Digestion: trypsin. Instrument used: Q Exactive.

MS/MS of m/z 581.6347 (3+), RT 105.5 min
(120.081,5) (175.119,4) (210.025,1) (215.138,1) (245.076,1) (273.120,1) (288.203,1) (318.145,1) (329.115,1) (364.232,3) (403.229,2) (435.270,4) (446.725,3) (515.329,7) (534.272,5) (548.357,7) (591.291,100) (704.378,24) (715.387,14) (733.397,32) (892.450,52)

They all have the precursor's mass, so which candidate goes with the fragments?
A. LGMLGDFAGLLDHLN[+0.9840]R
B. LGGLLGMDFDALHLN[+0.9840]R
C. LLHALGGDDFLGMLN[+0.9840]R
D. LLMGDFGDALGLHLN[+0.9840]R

LLHALGGDDFLGMLN[+0.9840]R, option C.

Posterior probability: 99%
Peak identities: y5+ = 591.291 | b9+ = 892.450 | y6+ = 704.378 | b5+ = 548.357 | y4+ = 534.272 | immonium F = 120.081 | y1+ = 175.119 | b4+ = 435.270 | b3+ = 364.232 | b9++ = 446.725 | y3+ = 403.229 | y2-NH3+ = 273.120